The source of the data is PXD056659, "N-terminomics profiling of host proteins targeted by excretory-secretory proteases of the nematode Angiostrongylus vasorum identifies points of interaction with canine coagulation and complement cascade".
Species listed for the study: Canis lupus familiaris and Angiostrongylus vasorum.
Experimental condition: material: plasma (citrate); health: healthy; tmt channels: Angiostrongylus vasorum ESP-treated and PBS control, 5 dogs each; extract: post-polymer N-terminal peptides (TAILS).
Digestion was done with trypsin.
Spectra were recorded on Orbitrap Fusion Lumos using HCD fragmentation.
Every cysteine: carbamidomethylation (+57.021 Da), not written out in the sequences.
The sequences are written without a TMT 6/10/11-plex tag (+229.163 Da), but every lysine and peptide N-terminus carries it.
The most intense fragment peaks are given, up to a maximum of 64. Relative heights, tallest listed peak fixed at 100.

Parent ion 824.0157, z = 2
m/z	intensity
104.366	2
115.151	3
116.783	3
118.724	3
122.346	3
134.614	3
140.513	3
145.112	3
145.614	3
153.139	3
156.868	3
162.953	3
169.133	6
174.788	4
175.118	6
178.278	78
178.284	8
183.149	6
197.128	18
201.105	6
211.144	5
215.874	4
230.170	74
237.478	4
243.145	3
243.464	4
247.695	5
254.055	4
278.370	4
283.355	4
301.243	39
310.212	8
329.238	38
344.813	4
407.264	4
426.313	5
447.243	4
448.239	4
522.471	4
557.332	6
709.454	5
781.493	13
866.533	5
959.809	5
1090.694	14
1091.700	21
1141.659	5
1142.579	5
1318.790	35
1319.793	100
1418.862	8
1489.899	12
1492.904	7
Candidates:
* VPMPVLPLPVLSR - 0.45
Fragment assignments:
104.366	2	?
115.151	3	?
116.783	3	?
118.724	3	?
122.346	3	?
134.614	3	?
140.513	3	?
145.112	3	?
145.614	3	?
153.139	3	?
156.868	3	?
162.953	3	?
169.133	6	?
174.788	4	?
175.118	6	y1
178.278	78	?
178.284	8	?
183.149	6	?
197.128	18	?
201.105	6	?
211.144	5	?
215.874	4	?
230.170	74	cleaved tag
237.478	4	?
243.145	3	?
243.464	4	?
247.695	5	?
254.055	4	?
278.370	4	?
283.355	4	?
301.243	39	a1
310.212	8	internal-PVL
329.238	38	b1
344.813	4	?
407.264	4	internal-PVLP
426.313	5	?
447.243	4	?
448.239	4	?
522.471	4	?
557.332	6	b3
709.454	5	?
781.493	13	y7
866.533	5	b6
959.809	5	?
1090.694	14	y10
1091.700	21	?
1141.659	5	?
1142.579	5	?
1318.790	35	y12
1319.793	100	?
1418.862	8	?
1489.899	12	?
1492.904	7	?